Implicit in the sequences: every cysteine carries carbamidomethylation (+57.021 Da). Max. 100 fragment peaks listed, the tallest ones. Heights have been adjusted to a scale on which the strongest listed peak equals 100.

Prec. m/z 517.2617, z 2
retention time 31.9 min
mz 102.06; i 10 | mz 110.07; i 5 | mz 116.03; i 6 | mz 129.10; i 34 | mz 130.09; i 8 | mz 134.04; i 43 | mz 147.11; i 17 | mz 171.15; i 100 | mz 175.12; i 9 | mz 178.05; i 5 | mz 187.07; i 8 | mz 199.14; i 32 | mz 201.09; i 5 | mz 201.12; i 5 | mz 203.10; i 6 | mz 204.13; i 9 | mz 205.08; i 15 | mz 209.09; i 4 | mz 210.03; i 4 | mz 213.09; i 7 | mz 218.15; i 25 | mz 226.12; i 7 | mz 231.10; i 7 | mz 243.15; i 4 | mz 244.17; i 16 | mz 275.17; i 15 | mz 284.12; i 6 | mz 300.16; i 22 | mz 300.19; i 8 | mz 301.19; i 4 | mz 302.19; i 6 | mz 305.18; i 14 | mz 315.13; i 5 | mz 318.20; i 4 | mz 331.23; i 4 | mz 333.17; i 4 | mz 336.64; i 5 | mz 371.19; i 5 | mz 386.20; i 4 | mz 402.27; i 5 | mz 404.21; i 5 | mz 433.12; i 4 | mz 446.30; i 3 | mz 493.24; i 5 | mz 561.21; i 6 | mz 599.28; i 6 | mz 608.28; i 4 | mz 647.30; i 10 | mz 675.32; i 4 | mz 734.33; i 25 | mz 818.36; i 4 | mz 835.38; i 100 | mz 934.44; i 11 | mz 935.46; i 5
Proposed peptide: VVTSENEAGK
Estimated confidence: very high, 99%
Competing matches: none found
Molecular formula: C42H72N12O18; Calculated mass: 1032.5088 Da; Mass error: +0.1 ppm; Explained intensity: 59%; Cleavages seen: 8 of 9; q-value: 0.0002; Protein match: Nuclear autoantigenic sperm protein (NASP, P49321); Residues: 318-327; Taxon: Homo sapiens
Explained peaks:
  835.38 y8
  171.15 a2
  129.10 y1-H2O
  199.14 b2
  734.33 y7
  147.11 y1
  275.17 y3
  934.44 y9
  102.06 imm(E)
  647.30 y6
  204.13 y2
  300.19 b3
  130.09 y1-NH3
  404.21 y4
  315.13 int(NEA)
  201.12 int(VT)
  201.09 int(EA)
  386.20 y4-H2O
  818.36 y8-NH3

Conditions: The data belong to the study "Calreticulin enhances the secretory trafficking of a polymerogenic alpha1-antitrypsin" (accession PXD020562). Organism of origin: Homo sapiens. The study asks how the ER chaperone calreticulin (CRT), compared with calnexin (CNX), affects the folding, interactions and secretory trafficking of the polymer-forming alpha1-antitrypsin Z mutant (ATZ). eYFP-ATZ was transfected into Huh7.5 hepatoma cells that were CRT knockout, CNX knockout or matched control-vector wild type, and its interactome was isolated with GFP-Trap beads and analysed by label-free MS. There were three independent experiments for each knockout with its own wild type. Recorded for this sample: strain: Huh7.5; material: hepatoma cells; treatment: transfected with eYFP-ATZ; extract: GFP-Trap pull-down of eYFP-ATZ. The proteins had been digested by trypsin. Fragmentation method: HCD.